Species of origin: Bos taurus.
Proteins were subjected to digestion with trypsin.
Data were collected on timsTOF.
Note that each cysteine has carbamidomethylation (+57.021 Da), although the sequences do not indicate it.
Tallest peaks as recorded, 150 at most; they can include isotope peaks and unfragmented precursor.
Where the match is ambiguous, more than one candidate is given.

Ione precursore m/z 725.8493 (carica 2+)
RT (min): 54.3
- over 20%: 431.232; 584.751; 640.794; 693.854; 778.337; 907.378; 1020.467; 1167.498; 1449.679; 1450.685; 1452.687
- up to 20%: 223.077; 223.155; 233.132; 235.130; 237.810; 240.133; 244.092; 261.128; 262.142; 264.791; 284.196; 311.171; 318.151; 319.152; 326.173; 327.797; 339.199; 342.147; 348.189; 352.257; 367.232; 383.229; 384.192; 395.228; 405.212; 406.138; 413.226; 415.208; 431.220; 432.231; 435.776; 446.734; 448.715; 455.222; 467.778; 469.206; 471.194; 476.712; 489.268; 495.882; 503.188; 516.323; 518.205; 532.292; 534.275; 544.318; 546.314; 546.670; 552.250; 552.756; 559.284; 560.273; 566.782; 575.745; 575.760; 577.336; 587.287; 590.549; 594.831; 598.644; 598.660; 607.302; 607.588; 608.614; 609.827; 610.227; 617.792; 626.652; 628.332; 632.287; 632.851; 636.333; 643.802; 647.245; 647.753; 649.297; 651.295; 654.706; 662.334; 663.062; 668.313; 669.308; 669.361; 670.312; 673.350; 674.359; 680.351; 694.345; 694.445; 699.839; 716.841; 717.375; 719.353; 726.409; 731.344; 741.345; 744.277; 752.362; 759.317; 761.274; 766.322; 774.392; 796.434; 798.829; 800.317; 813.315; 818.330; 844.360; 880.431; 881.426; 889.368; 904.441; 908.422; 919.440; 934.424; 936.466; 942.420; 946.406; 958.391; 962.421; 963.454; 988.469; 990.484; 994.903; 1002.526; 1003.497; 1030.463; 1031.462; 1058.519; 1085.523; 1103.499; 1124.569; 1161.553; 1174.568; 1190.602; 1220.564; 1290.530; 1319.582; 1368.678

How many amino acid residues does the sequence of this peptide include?
Peptide length = 13 residues.

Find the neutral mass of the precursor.
The expression (m/z − 1.00728) × 2 evaluates to 1449.684 Da.

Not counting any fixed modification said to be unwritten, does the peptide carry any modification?
Yes, specifically oxidation on M4.

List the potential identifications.
LGIM[+15.9949]IEECGGLDK
Assignment confidence: almost certain, 99%

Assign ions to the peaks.
y2+	262.14
b3+	284.20
b4-CH4SO+	367.23
b4-H2O+	413.23
b4+	431.23
y5+	489.27
a5+	516.32
b5+	544.32
y10-NH3++	575.75
y11-NH3++	632.29
y11++	640.79
y6+	649.30
y12++	669.31
b6+	673.35
b6+ isotope	674.36
prec-CH4SO++	693.85
prec-H2O++	716.84
y7+	778.34
y8-H2O+	889.37
y8+	907.38
b8+	962.42
y9+	1020.47
y10-CH4SO+	1103.50
y10+	1167.50
y12-H2O+	1319.58
prec+	1450.69

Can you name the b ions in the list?
b3, b4, b5, b6 and b8.

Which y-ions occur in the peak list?
y2, y5, y6, y7, y8, y9, y10, y11 and y12.

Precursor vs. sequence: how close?
Calculated m/z 725.8495 implies an error of -0.2 ppm.